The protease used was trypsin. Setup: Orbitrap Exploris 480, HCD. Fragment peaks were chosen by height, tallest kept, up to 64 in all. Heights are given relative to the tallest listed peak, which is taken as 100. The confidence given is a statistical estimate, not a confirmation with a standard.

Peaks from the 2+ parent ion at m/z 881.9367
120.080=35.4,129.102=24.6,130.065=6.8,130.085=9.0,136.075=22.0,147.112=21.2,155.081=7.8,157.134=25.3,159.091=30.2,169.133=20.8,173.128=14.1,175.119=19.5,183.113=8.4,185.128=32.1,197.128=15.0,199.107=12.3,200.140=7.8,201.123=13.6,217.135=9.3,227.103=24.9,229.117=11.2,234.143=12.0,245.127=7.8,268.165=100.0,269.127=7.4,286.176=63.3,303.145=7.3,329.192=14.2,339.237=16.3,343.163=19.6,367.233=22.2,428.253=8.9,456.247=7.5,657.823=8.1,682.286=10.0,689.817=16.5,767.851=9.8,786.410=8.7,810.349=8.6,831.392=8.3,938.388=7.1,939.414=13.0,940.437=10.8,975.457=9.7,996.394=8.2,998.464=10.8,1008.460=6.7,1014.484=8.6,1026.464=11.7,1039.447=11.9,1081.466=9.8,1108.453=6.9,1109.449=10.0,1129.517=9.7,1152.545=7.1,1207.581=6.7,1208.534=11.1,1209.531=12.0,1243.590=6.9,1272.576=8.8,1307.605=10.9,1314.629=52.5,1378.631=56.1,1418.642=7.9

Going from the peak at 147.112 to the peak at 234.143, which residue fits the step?
The two peaks differ by 87.031; this matches serine (S), residue mass 87.032.

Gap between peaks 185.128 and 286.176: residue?
The match is threonine (T): gap 101.048, residue mass 101.048.

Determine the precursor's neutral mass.
Computed: 1761.859 Da. Method: (m/z − 1.00728) × 2.

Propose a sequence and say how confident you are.
ALTVPELTQQM[+15.9949]WDSK [99%]

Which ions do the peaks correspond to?
268.165 b(3)-18
286.176 b(3)
1378.631 y(11)
1314.629 y(11)-64
185.128 b(2)
159.091 immonium W
157.134 a(2)
227.103 PE internal
129.102 y(1)-18
367.233 b(4)-18
147.112 y(1)
169.133 VP-28 internal
689.817 y(11)^2+
197.128 VP internal
173.128 TV-28 internal
201.123 TV internal
199.107 PE-28 internal
234.143 y(2)
1039.447 y(8)
682.286 y(5)
975.457 y(8)-64
130.085 y(1)-17
810.349 y(6)
183.113 TV-18 internal
657.823 y(11)-64^2+
1152.545 y(9)
938.388 y(7)

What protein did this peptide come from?
Tubulin beta-6 chain (TUBB6, P29514), residues 283 to 297; number of other genes with the same peptide: 1.

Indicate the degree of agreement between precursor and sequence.
Compared with the calculated m/z (881.9376), the error amounts to -1.1 ppm.